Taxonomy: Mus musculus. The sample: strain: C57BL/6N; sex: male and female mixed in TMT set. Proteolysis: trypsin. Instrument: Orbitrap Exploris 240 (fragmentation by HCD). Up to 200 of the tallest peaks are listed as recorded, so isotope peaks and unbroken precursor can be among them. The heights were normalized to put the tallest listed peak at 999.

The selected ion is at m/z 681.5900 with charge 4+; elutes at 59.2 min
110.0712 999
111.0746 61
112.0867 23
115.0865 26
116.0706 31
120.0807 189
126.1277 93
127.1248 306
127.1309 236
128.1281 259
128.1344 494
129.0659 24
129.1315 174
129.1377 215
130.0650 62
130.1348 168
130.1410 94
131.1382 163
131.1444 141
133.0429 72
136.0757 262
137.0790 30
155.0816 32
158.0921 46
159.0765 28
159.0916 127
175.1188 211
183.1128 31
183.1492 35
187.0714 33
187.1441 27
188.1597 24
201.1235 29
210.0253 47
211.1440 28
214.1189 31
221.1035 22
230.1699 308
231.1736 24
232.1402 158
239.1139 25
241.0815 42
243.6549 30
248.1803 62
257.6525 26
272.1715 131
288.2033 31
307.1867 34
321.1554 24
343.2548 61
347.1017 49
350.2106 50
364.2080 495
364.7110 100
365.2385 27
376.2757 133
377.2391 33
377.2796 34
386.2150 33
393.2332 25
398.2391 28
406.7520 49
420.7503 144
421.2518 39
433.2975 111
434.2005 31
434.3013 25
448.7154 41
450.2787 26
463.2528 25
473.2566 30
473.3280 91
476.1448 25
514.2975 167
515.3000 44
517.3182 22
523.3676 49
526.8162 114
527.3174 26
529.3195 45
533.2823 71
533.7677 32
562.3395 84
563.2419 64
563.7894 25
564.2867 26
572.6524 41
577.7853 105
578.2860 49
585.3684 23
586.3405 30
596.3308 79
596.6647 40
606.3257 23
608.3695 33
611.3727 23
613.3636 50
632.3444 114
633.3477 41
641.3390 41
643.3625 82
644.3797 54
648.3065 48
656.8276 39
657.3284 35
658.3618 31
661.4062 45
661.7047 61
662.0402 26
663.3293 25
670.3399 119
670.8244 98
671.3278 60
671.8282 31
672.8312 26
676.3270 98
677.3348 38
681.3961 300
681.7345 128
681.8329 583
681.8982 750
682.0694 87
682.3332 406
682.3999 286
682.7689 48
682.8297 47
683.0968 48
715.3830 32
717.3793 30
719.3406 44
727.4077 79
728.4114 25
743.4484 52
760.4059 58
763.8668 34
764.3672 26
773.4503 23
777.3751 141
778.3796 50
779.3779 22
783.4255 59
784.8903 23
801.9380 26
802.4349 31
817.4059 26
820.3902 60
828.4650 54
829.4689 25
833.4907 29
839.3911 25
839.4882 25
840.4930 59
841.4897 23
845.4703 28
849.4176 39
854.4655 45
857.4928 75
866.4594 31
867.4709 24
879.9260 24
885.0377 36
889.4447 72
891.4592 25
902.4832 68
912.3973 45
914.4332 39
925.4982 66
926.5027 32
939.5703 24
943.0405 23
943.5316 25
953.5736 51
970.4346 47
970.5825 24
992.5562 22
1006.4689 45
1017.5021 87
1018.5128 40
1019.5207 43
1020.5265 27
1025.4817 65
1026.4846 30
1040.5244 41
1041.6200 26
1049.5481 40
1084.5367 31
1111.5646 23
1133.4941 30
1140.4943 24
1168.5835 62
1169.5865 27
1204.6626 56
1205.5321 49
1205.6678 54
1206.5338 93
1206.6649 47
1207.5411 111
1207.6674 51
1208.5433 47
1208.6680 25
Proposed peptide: (+229.16)-LSSDQEQHWWIGLHTLESDGR (confidence 99%)
Chemical formula: C117[13C]4H180N33[15N]O38
Monoisotopic mass: 2722.3302 Da
Protein match: C-type mannose receptor 2 (Mrc2, Q64449)
Protein positions: 878-898
Taxon: Mus musculus
Precursor neutral mass: 2722.331 Da
Explained peaks: immonium H = 110.0712; immonium H 13C = 111.0746; immonium R-NH3 = 112.0867; tag reporter = 126.1277; tag reporter = 127.1248; tag reporter = 127.1309; tag reporter = 128.1281; tag reporter = 128.1344; tag reporter = 129.1315; tag reporter = 129.1377; tag reporter = 130.1348; tag reporter = 130.1410; tag reporter = 131.1382; tag reporter = 131.1444; y1-NH3 = 158.0921; immonium W = 159.0916; y1 = 175.1188; intact tag = 230.1699; intact tag 13C = 231.1736; y2 = 232.1402; b1 = 343.2548; y4 = 434.2005; y8-H2O(2+) = 448.7154; b3 = 517.3182; y10-H2O(2+) = 533.7677; y5 = 563.2419; b8(2+) = 577.7853; b8(2+) 13C = 578.2860; b4 = 632.3444; b4 13C = 633.3477; b9(2+) = 670.8244; b9(2+) 13C = 671.3278; b9(2+) 13C2 = 671.8282; y6 = 676.3270; y6 13C = 677.3348; b5 = 760.4059; b10(2+) = 763.8668; b10(2+) 13C = 764.3672; y7 = 777.3751; y7 13C = 778.3796; y7 13C2 = 779.3779; b6 = 889.4447; y8 = 914.4332; b7 = 1017.5021; b7 13C = 1018.5128; b7 13C2 = 1019.5207; b7 13C3 = 1020.5265; y10 = 1084.5367